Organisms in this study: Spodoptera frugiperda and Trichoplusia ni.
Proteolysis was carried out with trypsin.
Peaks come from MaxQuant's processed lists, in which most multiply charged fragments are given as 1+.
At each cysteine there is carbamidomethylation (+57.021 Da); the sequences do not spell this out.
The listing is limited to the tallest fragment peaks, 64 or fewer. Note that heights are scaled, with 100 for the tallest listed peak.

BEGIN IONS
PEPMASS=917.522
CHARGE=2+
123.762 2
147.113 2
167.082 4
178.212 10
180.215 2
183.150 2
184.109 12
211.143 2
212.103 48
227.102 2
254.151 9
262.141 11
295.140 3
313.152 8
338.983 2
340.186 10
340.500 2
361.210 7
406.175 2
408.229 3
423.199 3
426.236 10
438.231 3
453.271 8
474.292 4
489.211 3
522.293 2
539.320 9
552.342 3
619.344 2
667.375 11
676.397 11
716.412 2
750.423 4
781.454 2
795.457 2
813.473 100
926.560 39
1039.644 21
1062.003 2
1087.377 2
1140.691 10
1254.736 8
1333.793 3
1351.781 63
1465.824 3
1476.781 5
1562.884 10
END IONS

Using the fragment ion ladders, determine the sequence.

In neutral form, the 2+ precursor at m/z 917.522 has a mass of 1833.029 Da.

y ladder from the C-terminus, baseline water + proton = 19.018:
y1 147.113: +128.095 = K
y2 262.141: +115.028 = D
y3 361.210: +99.069 = V
y4 474.292: +113.082 = L/I
y? 813.473: +339.181 = a gap, left open
y? 926.560: +113.087 = L/I
y? 1039.644: +113.084 = L/I
y? 1140.691: +101.047 = T
y? 1254.736: +114.045 = N
y? 1351.781: +97.045 = P
y? 1465.824: +114.043 = N
y? 1562.884: +97.060 = P
Remaining mass between the last y ion and MH+: 271.15 = a gap, left open

Result: [271.15 Da]PNPNTLL[339.181 Da]LVDK, incomplete where a mass is shown. Leu and Ile weigh the same, so both are written L.

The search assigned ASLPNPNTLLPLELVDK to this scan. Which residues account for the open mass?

271.15 Da is ASL, whose residues add up to 271.153.
339.181 Da is PLE, whose residues add up to 339.179.
Calculated mass 1833.025 Da; observed 1833.029 Da.

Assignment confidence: high, 99%
Identified fragments: y1 = 147.113, y2 = 262.141, y3 = 361.210, y4 = 474.292, y7 = 813.473, y8 = 926.560, y9 = 1039.644, y10 = 1140.691, y11 = 1254.736, y12 = 1351.781, y12²⁺ = 676.397, y13 = 1465.824, y14 = 1562.884, y7-H2O = 795.457, b3-H2O = 254.151, int. LP-CO = 183.150, int. PN-CO = 184.109, int. LP = 211.143, int. PN = 212.103, int. PNT-H2O = 295.140, int. PNT = 313.152, int. PLE = 340.186, int. PNPN = 423.199, int. PNTL = 426.236, int. LPLE = 453.271, int. PNTLL = 539.320, int. PLELV = 552.342